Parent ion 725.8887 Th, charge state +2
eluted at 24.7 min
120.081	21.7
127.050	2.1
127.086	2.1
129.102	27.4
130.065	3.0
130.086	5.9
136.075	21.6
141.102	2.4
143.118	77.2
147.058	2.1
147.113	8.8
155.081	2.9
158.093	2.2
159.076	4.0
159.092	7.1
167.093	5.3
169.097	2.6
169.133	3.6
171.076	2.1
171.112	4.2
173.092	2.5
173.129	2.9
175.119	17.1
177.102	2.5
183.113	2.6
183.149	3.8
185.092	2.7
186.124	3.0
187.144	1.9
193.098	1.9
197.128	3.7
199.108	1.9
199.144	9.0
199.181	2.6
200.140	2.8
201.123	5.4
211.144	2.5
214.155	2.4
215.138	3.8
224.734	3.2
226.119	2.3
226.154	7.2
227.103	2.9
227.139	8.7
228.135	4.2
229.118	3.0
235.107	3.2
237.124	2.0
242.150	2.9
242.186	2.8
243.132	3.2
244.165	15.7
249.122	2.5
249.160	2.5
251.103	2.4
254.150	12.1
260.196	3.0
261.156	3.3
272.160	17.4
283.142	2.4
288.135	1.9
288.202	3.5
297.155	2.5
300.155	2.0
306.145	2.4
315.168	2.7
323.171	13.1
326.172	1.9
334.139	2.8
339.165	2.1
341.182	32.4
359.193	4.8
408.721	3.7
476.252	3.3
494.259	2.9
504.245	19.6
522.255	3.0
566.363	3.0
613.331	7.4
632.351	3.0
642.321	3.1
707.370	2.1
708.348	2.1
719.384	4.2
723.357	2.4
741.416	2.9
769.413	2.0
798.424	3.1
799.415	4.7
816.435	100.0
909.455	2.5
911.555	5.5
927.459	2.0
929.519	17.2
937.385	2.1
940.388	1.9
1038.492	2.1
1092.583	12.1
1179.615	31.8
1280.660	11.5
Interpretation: (cam)-ITSYLPSGGPFVR
Probability: 0.90
Mods: carbamidomethylation on the N-terminus; Calculated mass: 1449.7616 Da; Precursor error: +0.8 ppm; Share of listed intensity explained: 63%; Backbone bonds with an ion: 8 of 12; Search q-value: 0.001; Measured neutral mass: 1449.763 Da; Residues whose order the peaks leave open: G8-V12
Annotated peaks:
F immonium: 120.08
GP-CO internal: 127.09
Y immonium: 136.08
a1: 143.12
GP internal: 155.08
y1-NH3: 158.09
b1: 171.11
y1: 175.12
LP-CO internal: 183.15
PS internal: 185.09
LP internal: 211.14
a2: 244.17
SY internal: 251.10
b2-H2O: 254.15
b2: 272.16
b3-H2O: 341.18
b3: 359.19
y8^2: 408.72
a4: 494.26
b4-H2O: 504.25
b4: 522.26
y6: 632.35
y7: 719.38
y8-H2O: 798.42
y8-NH3: 799.42
y8: 816.44
y9: 929.52
y10: 1092.58
y11: 1179.62
y12: 1280.66

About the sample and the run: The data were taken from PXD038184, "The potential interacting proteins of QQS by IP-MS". Taxon: Arabidopsis thaliana. Conditions of this sample: material: anthers; time: flower stage 12-15; extract: immunoprecipitate. Proteolytic enzyme: trypsin. Recorded with HCD fragmentation (instrument: LTQ).